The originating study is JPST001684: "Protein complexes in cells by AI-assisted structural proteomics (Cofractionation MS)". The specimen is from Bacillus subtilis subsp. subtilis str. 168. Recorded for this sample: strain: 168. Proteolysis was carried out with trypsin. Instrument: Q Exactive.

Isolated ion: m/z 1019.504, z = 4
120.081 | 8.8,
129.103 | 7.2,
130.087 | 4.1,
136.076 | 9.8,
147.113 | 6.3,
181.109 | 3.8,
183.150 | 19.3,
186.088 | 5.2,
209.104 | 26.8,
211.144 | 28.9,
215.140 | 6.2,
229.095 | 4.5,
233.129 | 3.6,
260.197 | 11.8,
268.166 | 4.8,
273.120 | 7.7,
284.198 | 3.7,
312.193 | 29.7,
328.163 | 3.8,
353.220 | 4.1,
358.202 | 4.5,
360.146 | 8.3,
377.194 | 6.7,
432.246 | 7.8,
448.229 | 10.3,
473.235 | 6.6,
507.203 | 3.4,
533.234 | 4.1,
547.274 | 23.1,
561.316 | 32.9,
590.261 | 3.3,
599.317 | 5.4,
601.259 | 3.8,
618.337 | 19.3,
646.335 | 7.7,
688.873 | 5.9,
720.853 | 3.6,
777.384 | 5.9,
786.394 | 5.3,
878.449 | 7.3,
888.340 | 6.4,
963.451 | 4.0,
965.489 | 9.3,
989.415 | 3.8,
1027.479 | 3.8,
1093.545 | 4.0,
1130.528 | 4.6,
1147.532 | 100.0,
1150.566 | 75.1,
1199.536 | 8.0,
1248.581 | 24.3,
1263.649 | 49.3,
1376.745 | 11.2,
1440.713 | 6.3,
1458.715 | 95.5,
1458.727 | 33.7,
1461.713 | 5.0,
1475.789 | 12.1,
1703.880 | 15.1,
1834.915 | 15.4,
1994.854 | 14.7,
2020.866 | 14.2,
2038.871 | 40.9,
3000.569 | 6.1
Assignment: HAPAAIGPYSQGIIVNNMFYSSGQIPLTPSGEMVN[+0.9840]GDIK
Posterior probability: 0.99
Next best: -
Theoretical neutral mass: 4073.9867 Da; Matched intensity: 81%; Backbone bonds with an ion: 25 of 38; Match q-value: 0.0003; Species: Bacillus subtilis; Observed mass: 4073.987 Da; Stretches of unproven order: H1-A2, P3-A4, F19-I25, P26-L27, P29-S30, G31-E32, G36-D37
Labelled peaks: y11 at 1147.53, y14 at 1458.72, b12 at 1150.57, b13 at 1263.65, b6 at 561.32, int(PLT) at 312.19, int(IP) at 211.14, b2 at 209.10, y12 at 1248.58, y5 at 547.27, b7 at 618.34, int(IP-CO) at 183.15, b18 at 1834.92, b17 at 1703.88, b15 at 1475.79, y2 at 260.20, b14 at 1376.75, b5 at 448.23, Y immonium at 136.08, b10 at 965.49, F immonium at 120.08, y4 at 432.25, y6 at 646.34, int(SQG) at 273.12, b9 at 878.45, y1-H2O at 129.10, b4 at 377.19, y14-H2O at 1440.71, y1 at 147.11, int(LT) at 215.14, y7 at 777.38, b14(2+) at 688.87, int(QG) at 186.09, int(IGP) at 268.17, int(NN) at 229.10, b8(2+) at 358.20, int(PYSQG) at 533.23, y1-NH3 at 130.09, int(PAAI) at 353.22, y9 at 963.45, b11 at 1093.55, a2 at 181.11, int(VNN) at 328.16, int(GII) at 284.20, y14-H2O(2+) at 720.85, int(NNMF) at 507.20